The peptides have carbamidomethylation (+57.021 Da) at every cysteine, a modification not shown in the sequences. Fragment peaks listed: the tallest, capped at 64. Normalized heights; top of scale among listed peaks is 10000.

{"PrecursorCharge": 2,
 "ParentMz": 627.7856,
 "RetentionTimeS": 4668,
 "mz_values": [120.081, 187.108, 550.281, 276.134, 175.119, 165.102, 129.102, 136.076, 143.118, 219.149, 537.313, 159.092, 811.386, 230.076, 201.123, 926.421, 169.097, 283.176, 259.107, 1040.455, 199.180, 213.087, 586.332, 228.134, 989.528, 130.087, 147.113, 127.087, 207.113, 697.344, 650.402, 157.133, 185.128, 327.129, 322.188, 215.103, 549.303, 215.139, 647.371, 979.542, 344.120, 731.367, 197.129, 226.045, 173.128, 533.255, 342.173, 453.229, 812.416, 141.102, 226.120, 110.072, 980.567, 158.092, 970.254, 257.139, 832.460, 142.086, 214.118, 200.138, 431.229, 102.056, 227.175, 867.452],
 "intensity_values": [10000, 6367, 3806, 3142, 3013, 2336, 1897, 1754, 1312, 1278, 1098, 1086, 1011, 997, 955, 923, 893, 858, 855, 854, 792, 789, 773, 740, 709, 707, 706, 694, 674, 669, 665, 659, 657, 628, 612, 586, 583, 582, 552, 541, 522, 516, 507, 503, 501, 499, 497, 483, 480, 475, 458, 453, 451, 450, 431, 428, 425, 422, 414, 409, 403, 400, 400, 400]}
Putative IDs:
- DVNDNFPMFR | near certain, 99%
Chemical formula: C55H79N15O17S
Share of listed intensity explained: 45%
Cleavages seen: 8 of 9
Peak identities: 120.081 imm. F | 158.092 y1-17 | 175.119 y1 | 187.108 a2 | 214.118 internal VN | 215.103 b2 | 230.076 internal ND | 322.188 y2 | 344.120 internal NDN | 453.229 y3 | 533.255 y4-17 | 550.281 y4 | 697.344 y5 | 811.386 y6 | 926.421 y7 | 1040.455 y8

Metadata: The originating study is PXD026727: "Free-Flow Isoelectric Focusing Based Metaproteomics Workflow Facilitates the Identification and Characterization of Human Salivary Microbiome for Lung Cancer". The enzyme used for digestion was trypsin. Tandem mass spectra were obtained on Q Exactive Plus by means of HCD fragmentation.